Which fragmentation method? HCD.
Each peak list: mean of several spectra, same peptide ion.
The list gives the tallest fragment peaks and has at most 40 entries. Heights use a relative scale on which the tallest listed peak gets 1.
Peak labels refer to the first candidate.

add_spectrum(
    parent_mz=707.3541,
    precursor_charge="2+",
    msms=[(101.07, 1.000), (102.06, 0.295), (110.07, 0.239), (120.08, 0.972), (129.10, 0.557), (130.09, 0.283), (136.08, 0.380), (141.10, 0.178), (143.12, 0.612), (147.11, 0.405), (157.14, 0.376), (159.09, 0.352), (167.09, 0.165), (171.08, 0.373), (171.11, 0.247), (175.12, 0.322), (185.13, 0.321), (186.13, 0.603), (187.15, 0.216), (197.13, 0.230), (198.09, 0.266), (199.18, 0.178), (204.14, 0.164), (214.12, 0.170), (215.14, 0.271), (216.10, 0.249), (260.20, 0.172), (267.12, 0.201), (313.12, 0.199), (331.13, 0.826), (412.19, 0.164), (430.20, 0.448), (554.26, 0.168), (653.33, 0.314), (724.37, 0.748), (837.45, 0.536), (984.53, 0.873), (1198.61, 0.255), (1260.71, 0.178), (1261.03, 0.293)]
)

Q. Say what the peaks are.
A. 175.12 = y1, 554.26 = y4, 653.33 = y5, 724.37 = y6, 837.45 = y7, 984.53 = y8, 1198.61 = y10, 216.10 = b2, 331.13 = b3, 430.20 = b4, 198.09 = b2-H2O, 313.12 = b3-H2O, 412.19 = b4-H2O, 101.07 = a1, 143.12 = AV-CO internal, 157.14 = LA-CO internal, 171.11 = AV internal, 185.13 = LA internal, 102.06 = E immonium, 120.08 = F immonium, 136.08 = Y immonium

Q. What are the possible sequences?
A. [+57.0215]-ASDVFLAVESYR (99%)

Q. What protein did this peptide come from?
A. 4-hydroxy-3-methylbut-2-en-1-yl diphosphate synthase (flavodoxin) (ispG, P62620), residues 182 to 193.

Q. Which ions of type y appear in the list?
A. y1, y4, y5, y6, y7, y8 and y10.

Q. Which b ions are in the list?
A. b2, b3 and b4.

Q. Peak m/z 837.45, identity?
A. m/z 837.45 is due to y7, that is, the last 7 residues (LAVESYR), charge 1+.